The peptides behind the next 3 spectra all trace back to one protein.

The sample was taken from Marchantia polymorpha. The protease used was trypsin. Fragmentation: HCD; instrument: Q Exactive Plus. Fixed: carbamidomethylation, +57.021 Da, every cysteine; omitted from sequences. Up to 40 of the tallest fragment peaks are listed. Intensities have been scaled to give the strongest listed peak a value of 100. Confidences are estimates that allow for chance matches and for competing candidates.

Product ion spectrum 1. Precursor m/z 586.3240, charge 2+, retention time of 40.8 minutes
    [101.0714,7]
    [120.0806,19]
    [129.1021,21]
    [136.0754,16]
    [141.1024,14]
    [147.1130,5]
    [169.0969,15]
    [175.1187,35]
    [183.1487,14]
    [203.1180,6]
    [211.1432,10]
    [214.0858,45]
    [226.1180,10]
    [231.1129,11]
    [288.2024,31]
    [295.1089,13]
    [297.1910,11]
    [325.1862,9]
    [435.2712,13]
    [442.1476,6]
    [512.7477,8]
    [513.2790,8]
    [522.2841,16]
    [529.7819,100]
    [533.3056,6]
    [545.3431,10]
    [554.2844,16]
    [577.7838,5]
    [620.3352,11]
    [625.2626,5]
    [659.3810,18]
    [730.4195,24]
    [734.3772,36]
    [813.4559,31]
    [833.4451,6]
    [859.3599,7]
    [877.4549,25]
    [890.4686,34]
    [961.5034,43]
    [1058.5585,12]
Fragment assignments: int PA-CO = 141.1024, int PA = 169.0969, y1 = 175.1187, a2 = 183.1487, b2 = 211.1432, int PAG = 226.1180, y2 = 288.2024, int PAGV = 325.1862, y11^2 = 529.7819, y5 = 533.3056, y6 = 620.3352, y7 = 734.3772, y8 = 833.4451, y9 = 890.4686, y10 = 961.5034, y11 = 1058.5585
First choice: IPAGVNSGSTLR
Chance of being right: 0.99
Probably mixed in: FM[Oxidation]M[Oxidation]ANGTLVR/2 at m/z 586.28, with b2 = 295.1089, b3 = 442.1476, y5 = 545.3431, y6 = 659.3810, y7 = 730.4195, y8 = 877.4549

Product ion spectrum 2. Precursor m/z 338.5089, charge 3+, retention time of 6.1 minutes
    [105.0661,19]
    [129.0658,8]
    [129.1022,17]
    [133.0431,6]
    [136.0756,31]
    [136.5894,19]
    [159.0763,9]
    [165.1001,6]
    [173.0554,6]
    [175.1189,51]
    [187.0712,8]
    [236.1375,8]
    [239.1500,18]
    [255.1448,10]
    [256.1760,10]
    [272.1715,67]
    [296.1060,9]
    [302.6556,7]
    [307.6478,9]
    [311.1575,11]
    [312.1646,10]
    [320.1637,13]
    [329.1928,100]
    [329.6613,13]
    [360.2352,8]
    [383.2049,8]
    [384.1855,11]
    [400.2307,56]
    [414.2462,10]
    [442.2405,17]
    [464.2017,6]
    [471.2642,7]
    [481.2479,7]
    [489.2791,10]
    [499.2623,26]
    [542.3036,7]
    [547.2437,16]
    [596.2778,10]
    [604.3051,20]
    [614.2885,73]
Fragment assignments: int AG = 129.0658, y2^2 = 136.5894, int GE-CO = 159.0763, y3^2 = 165.1001, int GD = 173.0554, y1 = 175.1189, int GE = 187.0712, b2-NH3 = 239.1500, y2-NH3 = 255.1448, b2 = 256.1760, y2 = 272.1715, b6^2 = 307.6478, y3-NH3 = 312.1646, y3 = 329.1928, y4-NH3 = 383.2049, y4 = 400.2307, a4 = 414.2462, b4 = 442.2405, a5 = 471.2642, b5-H2O = 481.2479, b5 = 499.2623, b6-H2O = 596.2778, b6 = 614.2885
First choice: VRGEGDAGPR
Chance of being right: 0.99

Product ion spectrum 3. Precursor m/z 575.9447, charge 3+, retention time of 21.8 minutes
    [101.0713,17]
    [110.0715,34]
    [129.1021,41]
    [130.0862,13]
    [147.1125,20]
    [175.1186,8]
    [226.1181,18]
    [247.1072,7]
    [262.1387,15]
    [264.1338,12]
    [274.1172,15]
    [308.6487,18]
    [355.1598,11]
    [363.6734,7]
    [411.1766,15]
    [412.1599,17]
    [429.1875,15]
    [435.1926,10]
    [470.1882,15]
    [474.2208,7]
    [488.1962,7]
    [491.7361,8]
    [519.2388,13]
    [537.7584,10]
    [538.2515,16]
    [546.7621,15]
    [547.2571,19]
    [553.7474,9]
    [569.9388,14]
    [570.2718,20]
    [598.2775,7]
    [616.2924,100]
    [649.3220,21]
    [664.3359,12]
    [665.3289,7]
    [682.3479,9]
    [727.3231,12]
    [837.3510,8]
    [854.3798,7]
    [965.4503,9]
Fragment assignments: a1 = 101.0713, imm(H) = 110.0715, y1-H2O = 129.1021, y1-NH3 = 130.0862, y1 = 147.1125, int QP = 226.1181, y2 = 262.1387, a2 = 264.1338, b2-H2O = 274.1172, y6^2 = 308.6487, int PGAE = 355.1598, y7-H2O^2 = 363.6734, b3-H2O = 411.1766, b3-NH3 = 412.1599, b3 = 429.1875, int PGAED = 470.1882, b8^2 = 491.7361, y5 = 519.2388, b9-H2O^2 = 546.7621, b9-NH3^2 = 547.2571, parent-H2O^3 = 569.9388, parent-NH3^3 = 570.2718, y6-H2O = 598.2775, y6 = 616.2924, y12^2 = 649.3220, int PDVNKQ = 682.3479, y7-NH3 = 727.3231, b7-NH3 = 837.3510, b7 = 854.3798, b8-NH3 = 965.4503
First choice: QYHPDVNKQPGAEDK
Chance of being right: 0.99

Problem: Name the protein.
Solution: J domain-containing protein (AXG93_3825s1200, A0A176W839).

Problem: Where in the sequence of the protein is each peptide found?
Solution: QYHPDVNKQPGAEDK (179-193), IPAGVNSGSTLR (387-398), VRGEGDAGPR (399-408).

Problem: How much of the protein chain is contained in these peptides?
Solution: Coverage: 37 of 676 residues, 5%.